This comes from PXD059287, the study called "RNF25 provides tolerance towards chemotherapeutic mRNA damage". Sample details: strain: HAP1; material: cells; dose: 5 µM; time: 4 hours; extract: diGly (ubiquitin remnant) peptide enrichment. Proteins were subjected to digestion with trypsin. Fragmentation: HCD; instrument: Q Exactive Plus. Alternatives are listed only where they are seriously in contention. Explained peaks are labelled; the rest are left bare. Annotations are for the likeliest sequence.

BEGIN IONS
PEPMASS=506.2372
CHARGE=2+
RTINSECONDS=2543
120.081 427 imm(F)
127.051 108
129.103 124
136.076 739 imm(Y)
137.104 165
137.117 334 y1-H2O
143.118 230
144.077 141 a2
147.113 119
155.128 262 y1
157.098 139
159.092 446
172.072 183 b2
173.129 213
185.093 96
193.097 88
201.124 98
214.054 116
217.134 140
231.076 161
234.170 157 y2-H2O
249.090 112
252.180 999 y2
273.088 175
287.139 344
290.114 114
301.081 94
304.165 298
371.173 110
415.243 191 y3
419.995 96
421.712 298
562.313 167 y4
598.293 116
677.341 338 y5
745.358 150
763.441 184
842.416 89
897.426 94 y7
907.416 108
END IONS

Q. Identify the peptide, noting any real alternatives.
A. NGYDFYPK[Label:13C(6)15N(2)] 0.99

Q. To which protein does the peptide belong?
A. Tripeptidyl-peptidase 2 (TPP2, P29144), residues 116 to 123.

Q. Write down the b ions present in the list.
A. b2.

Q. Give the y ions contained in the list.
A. y1, y2, y3, y4, y5 and y7.

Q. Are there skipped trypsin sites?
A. The peptide contains none.